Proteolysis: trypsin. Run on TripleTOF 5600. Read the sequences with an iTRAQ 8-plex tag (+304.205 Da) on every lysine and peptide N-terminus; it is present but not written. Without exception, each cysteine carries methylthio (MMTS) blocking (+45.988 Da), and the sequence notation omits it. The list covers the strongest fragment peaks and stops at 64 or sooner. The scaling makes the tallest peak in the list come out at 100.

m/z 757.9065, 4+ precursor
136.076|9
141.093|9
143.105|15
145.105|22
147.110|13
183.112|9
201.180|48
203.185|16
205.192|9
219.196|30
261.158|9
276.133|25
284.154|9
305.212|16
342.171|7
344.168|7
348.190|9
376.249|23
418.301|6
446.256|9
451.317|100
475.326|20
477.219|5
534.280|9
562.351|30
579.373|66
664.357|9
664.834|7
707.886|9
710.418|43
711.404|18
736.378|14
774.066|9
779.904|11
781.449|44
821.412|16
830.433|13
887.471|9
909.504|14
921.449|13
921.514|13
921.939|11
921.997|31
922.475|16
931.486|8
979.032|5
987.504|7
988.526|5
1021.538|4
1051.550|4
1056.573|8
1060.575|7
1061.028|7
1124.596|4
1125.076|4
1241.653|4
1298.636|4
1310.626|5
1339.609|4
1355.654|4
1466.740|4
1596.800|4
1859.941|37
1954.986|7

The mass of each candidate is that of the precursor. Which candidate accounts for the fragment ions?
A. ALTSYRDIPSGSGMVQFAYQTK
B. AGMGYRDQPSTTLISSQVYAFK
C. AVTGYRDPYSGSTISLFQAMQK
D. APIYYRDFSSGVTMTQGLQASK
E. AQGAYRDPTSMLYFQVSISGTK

Candidate C.

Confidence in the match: high
Peaks accounted for:
  451.32 y1
  579.37 y2
  781.45 y4
  710.42 y3
  1859.94 b15
  562.35 y2-NH3
  276.13 internal-FQ
  376.25 b1
  475.33 b2
  305.21 intact tag
  821.41 b13-H2O++
  736.38 b11++
  909.50 y5
  830.43 b13++
  779.90 b12++
  136.08 Imm-Y
  261.16 internal-LF
  348.19 internal-SLF
  664.36 b9++
  1056.57 y6
  1954.99 b16-H2O
  1051.55 b17-H2O++
  1124.60 b18++